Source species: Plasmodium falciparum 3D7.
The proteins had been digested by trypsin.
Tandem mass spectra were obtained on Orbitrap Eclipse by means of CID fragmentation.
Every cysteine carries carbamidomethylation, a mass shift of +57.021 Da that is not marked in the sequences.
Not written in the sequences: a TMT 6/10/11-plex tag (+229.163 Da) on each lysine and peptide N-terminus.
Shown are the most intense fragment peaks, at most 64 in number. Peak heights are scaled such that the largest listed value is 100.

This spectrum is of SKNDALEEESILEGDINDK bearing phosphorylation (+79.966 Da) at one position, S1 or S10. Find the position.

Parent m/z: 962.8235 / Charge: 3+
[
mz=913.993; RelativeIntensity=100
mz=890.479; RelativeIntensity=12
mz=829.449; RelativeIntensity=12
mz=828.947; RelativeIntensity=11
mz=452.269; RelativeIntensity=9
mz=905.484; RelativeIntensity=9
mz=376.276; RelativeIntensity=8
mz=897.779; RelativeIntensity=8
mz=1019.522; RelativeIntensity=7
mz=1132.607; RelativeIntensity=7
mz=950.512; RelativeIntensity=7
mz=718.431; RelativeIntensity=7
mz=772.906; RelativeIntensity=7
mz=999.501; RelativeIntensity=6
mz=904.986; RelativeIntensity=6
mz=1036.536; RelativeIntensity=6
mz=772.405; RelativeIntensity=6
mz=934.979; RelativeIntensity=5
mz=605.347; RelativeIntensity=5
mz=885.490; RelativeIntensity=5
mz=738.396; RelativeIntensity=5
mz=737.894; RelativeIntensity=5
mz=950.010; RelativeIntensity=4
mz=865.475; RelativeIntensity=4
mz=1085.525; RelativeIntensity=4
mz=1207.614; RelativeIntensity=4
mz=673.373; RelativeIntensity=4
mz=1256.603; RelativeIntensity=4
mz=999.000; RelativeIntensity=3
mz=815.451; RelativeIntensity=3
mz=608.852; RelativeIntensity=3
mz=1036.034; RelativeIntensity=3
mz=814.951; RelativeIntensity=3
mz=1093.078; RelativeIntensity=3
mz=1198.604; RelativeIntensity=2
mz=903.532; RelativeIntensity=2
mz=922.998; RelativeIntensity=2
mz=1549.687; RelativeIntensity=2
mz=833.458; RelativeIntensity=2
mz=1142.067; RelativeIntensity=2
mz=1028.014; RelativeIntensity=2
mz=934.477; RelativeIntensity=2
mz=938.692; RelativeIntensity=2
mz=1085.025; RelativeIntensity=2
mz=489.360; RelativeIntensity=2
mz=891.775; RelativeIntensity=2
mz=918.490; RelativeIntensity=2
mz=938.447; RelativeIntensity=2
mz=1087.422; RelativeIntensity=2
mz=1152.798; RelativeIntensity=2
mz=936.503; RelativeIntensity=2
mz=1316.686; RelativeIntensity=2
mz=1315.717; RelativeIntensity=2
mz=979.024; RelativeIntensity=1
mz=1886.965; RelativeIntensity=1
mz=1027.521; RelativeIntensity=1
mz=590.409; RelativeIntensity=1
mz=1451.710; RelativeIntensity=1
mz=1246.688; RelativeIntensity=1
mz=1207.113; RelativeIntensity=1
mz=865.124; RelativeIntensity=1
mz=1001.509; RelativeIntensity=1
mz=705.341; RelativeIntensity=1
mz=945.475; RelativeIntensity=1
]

Agreement with b(4)++ at 452.269, b(8)++ at 673.373 and b(9)++ at 737.894 is found for S10 but not for S1. Answer: S10 (SKNDALEEES(ph)ILEGDINDK).

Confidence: 99%
Fragment ions: 376.276 = y(1), 452.269 = b(4)++, 605.347 = y(3), 608.852 = b(7)++, 673.373 = b(8)++, 718.431 = y(4), 737.894 = b(9)++, 738.396 = b(9)++ isotope, 772.405 = b(10)-H3PO4++, 772.906 = b(10)-H3PO4++ isotope, 815.451 = y(5)-H2O, 828.947 = b(11)-H3PO4++, 829.449 = b(11)-H3PO4++ isotope, 833.458 = y(5), 885.490 = b(12)-H3PO4++, 890.479 = y(6), 903.532 = b(4), 934.477 = b(12)++, 950.010 = b(13)-H3PO4++, 950.512 = b(13)-H3PO4++ isotope, 999.000 = b(13)++, 999.501 = b(13)++ isotope, 1001.509 = y(7)-H2O, 1019.522 = y(7), 1036.034 = b(15)-H3PO4++, 1036.536 = b(15)-H3PO4++ isotope, 1085.025 = b(15)++, 1085.525 = b(15)++ isotope, 1132.607 = y(8), 1207.113 = b(18)-H3PO4++